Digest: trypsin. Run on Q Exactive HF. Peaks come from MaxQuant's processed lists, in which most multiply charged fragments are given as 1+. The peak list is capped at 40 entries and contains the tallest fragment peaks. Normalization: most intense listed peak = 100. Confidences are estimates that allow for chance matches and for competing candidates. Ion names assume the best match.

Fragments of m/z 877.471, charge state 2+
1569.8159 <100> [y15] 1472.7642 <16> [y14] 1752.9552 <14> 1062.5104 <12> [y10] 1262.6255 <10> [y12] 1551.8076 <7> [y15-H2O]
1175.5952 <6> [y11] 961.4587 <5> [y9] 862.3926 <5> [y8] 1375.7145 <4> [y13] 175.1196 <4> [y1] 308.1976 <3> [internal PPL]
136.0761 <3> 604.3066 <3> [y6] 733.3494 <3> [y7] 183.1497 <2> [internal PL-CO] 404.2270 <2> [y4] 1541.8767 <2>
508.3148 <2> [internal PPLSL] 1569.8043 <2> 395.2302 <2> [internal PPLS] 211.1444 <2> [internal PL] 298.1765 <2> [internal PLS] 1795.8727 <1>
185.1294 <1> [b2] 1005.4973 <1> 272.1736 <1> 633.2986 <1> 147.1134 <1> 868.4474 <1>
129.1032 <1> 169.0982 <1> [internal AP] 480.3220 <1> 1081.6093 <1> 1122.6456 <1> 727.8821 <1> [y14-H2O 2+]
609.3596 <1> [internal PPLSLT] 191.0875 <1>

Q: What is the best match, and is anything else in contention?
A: IAPPLSLTVEEAETGAR
Certainty: 99%

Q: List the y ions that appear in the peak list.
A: y1, y4, y6, y7, y8, y9, y10, y11, y12, y13, y14 and y15.

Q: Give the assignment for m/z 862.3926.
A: The signal at m/z 862.3926 is annotated y8: the last 8 residues (EEAETGAR), charge 1+.

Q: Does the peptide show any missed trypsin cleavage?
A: The peptide contains none.

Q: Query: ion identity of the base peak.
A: At m/z 1569.8159 the ion is y15, which denotes the last 15 residues (PPLSLTVEEAETGAR), charge 1+.